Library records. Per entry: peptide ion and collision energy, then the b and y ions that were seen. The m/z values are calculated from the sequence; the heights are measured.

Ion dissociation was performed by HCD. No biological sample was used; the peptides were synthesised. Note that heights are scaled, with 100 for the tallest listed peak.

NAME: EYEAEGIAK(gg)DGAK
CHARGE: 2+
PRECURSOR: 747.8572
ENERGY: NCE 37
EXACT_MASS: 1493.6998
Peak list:
{147.113, 12%} (y1)
{218.150, 4%} (y2)
{275.171, 40%} (y3)
{293.113, 50%} (b2)
{390.198, 51%} (y4)
{408.732, 2%} (y7 2+)
{422.156, 20%} (b3)
{493.193, 5%} (b4)
{553.262, 1%} (b9 2+)
{632.336, 51%} (y5)
{679.257, 2%} (b6)
{703.373, 100%} (y6)
{816.457, 22%} (y7)
{873.479, 86%} (y8)
{1002.521, 34%} (y9)
{1073.559, 38%} (y10)
{1202.601, 14%} (y11)
$$$$

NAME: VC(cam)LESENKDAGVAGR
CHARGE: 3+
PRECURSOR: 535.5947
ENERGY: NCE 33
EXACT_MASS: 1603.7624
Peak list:
{175.119, 5%} (y1)
{232.140, 7%} (y2)
{260.106, 53%} (b2)
{303.178, 24%} (y3)
{373.190, 5%} (b3)
{387.217, 5%} (y8 2+)
{402.246, 7%} (y4)
{444.238, 14%} (y9 2+)
{459.267, 34%} (y5)
{502.233, 2%} (b4)
{508.760, 6%} (y10 2+)
{530.305, 54%} (y6)
{538.240, 2%} (b9 2+)
{552.276, 58%} (y11 2+)
{616.797, 54%} (y12 2+)
{645.331, 61%} (y7)
{673.339, 100%} (y13 2+)
{753.354, 66%} (y14 2+)
{773.426, 17%} (y8)
{887.469, 19%} (y9)
{1016.512, 6%} (y10)
{1103.544, 18%} (y11)
{1203.531, 1%} (b11)
{1232.587, 7%} (y12)
$$$$

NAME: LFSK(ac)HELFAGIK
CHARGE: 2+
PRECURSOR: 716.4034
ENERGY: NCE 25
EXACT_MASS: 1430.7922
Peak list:
{147.113, 36%} (y1)
{260.197, 5%} (y2)
{261.160, 17%} (b2)
{317.218, 17%} (y3)
{388.255, 10%} (y4)
{389.229, 18%} (y7 2+)
{457.758, 4%} (y8 2+)
{535.324, 11%} (y5)
{542.811, 14%} (y9 2+)
{586.327, 100%} (y10 2+)
{648.408, 5%} (y6)
{655.356, 3%} (b5)
{659.861, 50%} (y11 2+)
{777.451, 27%} (y7)
{784.399, 9%} (b6)
{897.483, 9%} (b7)
{914.509, 56%} (y8)
{1044.551, 10%} (b8)
{1084.615, 9%} (y9)
{1115.588, 12%} (b9)
{1171.647, 42%} (y10)
{1172.610, 23%} (b10)
{1285.694, 16%} (b11)
$$$$

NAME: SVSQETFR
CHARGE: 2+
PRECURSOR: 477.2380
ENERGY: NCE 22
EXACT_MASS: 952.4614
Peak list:
{175.119, 2%} (y1)
{187.108, 41%} (b2)
{274.140, 5%} (b3)
{322.187, 2%} (y2)
{340.672, 1%} (y5 2+)
{384.188, 33%} (y6 2+)
{423.235, 7%} (y3)
{433.722, 3%} (y7 2+)
{531.241, 1%} (b5)
{552.278, 16%} (y4)
{680.336, 9%} (y5)
{767.368, 100%} (y6)
$$$$

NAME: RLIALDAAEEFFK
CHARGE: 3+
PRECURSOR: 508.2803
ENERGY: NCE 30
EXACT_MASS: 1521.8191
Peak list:
{147.113, 13%} (y1)
{284.202, 5%} (b5 2+)
{294.181, 18%} (y2)
{341.716, 6%} (b6 2+)
{377.235, 2%} (b7 2+)
{383.277, 19%} (b3)
{385.690, 2%} (y6 2+)
{421.208, 2%} (y7 2+)
{441.250, 16%} (y3)
{454.314, 100%} (b4)
{567.398, 33%} (b5)
{570.292, 19%} (y4)
{682.425, 80%} (b6)
{699.335, 52%} (y5)
{753.462, 27%} (b7)
{770.372, 46%} (y6)
{824.499, 6%} (b8)
{841.409, 21%} (y7)
{953.541, 2%} (b9)
{956.436, 19%} (y8)
{1082.584, 2%} (b10)
$$$$

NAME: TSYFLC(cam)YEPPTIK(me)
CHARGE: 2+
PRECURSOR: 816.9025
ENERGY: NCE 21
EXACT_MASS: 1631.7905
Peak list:
{161.128, 7%} (y1)
{274.213, 2%} (y2)
{352.150, 14%} (b3)
{472.313, 3%} (y4)
{499.219, 27%} (b4)
{511.255, 3%} (y8 2+)
{567.797, 3%} (y9 2+)
{569.366, 100%} (y5)
{612.303, 25%} (b5)
{641.331, 11%} (y10 2+)
{698.408, 36%} (y6)
{722.863, 32%} (y11 2+)
{766.379, 2%} (y12 2+)
{772.333, 14%} (b6)
{861.472, 49%} (y7)
{935.397, 9%} (b7)
{1021.502, 86%} (y8)
{1064.439, 36%} (b8)
{1134.586, 44%} (y9)
{1281.655, 16%} (y10)
{1472.677, 3%} (b12)
$$$$

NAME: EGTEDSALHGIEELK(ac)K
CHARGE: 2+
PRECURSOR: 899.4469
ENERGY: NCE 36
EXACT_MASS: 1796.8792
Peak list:
{147.113, 35%} (y1)
{187.071, 13%} (b2)
{288.119, 11%} (b3)
{317.218, 100%} (y2)
{430.302, 24%} (y3)
{498.280, 15%} (y8 2+)
{559.345, 20%} (y4)
{633.856, 5%} (y11 2+)
{688.388, 22%} (y5)
{690.258, 10%} (b7)
{801.472, 12%} (y6)
{858.493, 64%} (y7)
{940.401, 25%} (b9)
{995.552, 60%} (y8)
{997.422, 19%} (b10)
{1108.636, 18%} (y9)
{1110.506, 12%} (b11)
{1239.549, 12%} (b12)
{1266.705, 5%} (y11)
{1368.591, 19%} (b13)
{1381.732, 5%} (y12)
{1481.675, 6%} (b14)
$$$$